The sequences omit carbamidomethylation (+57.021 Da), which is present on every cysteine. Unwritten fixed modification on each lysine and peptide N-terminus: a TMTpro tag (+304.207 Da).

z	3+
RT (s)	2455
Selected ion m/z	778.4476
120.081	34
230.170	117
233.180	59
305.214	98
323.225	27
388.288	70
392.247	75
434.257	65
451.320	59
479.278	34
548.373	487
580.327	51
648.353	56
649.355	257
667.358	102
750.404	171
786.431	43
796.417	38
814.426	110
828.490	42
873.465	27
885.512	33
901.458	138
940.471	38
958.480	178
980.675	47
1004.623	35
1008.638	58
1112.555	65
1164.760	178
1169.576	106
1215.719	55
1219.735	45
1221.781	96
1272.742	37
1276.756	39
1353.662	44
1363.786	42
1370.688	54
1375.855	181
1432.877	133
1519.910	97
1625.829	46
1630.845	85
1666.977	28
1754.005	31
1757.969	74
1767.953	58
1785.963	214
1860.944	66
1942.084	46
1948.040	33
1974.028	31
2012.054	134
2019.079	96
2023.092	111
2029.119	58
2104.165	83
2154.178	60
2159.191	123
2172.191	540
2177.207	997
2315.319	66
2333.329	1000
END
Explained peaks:
120.081: imm. F
305.214: tag ion
392.247: b1+
451.320: y1+
479.278: b2+
548.373: y2+
580.327: b3+
667.358: b4+
786.431: a5+
796.417: b5-H2O+
814.426: b5+
828.490: int(PGGPSK)
873.465: a6+
901.458: b6+
940.471: b7-H2O+
958.480: b7+
980.675: y3+
1112.555: b9+
1164.760: y5+
1169.576: b10+
1221.781: y6+
1353.662: b12+
1375.855: y8+
1432.877: y9+
1519.910: y10+
1666.977: y11+
1754.005: y12+
1757.969: a13+
1767.953: b13-H2O+
1785.963: b13+
1942.084: y14+
2333.329: precursor+
Ranking:
1) SSTSFSGPGGPSKPK - 0.99
Error: +0.1 ppm; Explained intensity: 51%; Bonds covered: 12 of 14; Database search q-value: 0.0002; Precursor neutral mass: 2332.321 Da

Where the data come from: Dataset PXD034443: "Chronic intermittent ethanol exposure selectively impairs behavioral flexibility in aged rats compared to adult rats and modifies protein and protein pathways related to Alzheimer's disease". Sample: Rattus norvegicus. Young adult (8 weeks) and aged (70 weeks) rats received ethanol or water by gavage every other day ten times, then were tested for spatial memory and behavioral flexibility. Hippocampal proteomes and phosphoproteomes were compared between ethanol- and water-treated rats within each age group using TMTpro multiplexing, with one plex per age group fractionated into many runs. Experimental condition: material: hippocampus; time: young adult (8 weeks old at start); tmt mix: ethanol gavage and water gavage rats; fraction: 14. The enzyme used for digestion was trypsin. Instrument: Q Exactive HF.